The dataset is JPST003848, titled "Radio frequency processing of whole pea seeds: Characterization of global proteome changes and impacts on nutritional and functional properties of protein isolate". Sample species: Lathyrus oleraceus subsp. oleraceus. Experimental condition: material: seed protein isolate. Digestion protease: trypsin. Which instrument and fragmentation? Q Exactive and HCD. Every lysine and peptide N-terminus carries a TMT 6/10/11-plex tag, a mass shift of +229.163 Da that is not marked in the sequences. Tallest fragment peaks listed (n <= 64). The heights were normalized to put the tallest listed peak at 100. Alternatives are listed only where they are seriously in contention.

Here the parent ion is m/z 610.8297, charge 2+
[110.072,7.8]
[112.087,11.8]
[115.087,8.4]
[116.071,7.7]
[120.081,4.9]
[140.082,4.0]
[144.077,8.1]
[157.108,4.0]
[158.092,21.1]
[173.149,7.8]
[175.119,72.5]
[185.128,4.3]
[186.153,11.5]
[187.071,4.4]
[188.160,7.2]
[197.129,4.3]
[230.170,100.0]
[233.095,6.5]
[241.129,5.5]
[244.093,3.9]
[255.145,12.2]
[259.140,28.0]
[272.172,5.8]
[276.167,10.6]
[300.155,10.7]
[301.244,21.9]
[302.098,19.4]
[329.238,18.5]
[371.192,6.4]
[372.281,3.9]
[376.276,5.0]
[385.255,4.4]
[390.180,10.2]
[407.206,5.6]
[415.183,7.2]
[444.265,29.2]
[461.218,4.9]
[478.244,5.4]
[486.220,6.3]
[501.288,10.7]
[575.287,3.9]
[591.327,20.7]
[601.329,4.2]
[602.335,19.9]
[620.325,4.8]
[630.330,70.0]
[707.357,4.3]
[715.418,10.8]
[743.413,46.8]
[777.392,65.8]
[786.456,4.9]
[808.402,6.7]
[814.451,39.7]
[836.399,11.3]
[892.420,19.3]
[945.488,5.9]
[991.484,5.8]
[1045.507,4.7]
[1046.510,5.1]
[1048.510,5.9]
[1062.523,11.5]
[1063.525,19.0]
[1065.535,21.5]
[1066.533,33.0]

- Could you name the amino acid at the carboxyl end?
  R (arginine).

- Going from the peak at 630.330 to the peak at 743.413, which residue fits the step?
  The spacing comes out at 113.083. That corresponds to leucine or isoleucine (L/I), residue mass 113.084.

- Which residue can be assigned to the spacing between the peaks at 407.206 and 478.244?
  gap=71.038; residue=alanine (A); residue mass=71.037

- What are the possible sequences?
  VDGELAMTR
How sure: 99%

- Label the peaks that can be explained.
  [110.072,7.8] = none
[112.087,11.8] = immonium R-NH3
[115.087,8.4] = none
[116.071,7.7] = none
[120.081,4.9] = none
[140.082,4.0] = none
[144.077,8.1] = none
[157.108,4.0] = y1-H2O
[158.092,21.1] = y1-NH3
[173.149,7.8] = none
[175.119,72.5] = y1
[185.128,4.3] = internal LA
[186.153,11.5] = none
[187.071,4.4] = internal GE
[188.160,7.2] = none
[197.129,4.3] = none
[230.170,100.0] = cleaved tag
[233.095,6.5] = internal MT
[241.129,5.5] = none
[244.093,3.9] = none
[255.145,12.2] = none
[259.140,28.0] = y2-NH3
[272.172,5.8] = none
[276.167,10.6] = y2
[300.155,10.7] = internal GEL
[301.244,21.9] = a1
[302.098,19.4] = internal DGE
[329.238,18.5] = b1
[371.192,6.4] = internal GELA
[372.281,3.9] = none
[376.276,5.0] = none
[385.255,4.4] = none
[390.180,10.2] = y3-NH3
[407.206,5.6] = y3
[415.183,7.2] = internal DGEL
[444.265,29.2] = b2
[461.218,4.9] = y4-NH3
[478.244,5.4] = y4
[486.220,6.3] = none
[501.288,10.7] = b3
[575.287,3.9] = none
[591.327,20.7] = y5
[601.329,4.2] = none
[602.335,19.9] = a4
[620.325,4.8] = none
[630.330,70.0] = b4
[707.357,4.3] = none
[715.418,10.8] = a5
[743.413,46.8] = b5
[777.392,65.8] = y7
[786.456,4.9] = a6
[808.402,6.7] = none
[814.451,39.7] = b6
[836.399,11.3] = none
[892.420,19.3] = y8
[945.488,5.9] = b7
[991.484,5.8] = none
[1045.507,4.7] = none
[1046.510,5.1] = none
[1048.510,5.9] = none
[1062.523,11.5] = none
[1063.525,19.0] = none
[1065.535,21.5] = none
[1066.533,33.0] = none

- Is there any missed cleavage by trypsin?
  None.

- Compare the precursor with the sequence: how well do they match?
  Compared with the calculated m/z (610.8290), the error amounts to +1.2 ppm.

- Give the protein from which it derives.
  protein-serine/threonine phosphatase (KIW84_072364, A0A9D4ZU94, Pisum sativum), residues 230 to 238.

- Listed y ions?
  y1, y2, y3, y4, y5, y7 and y8.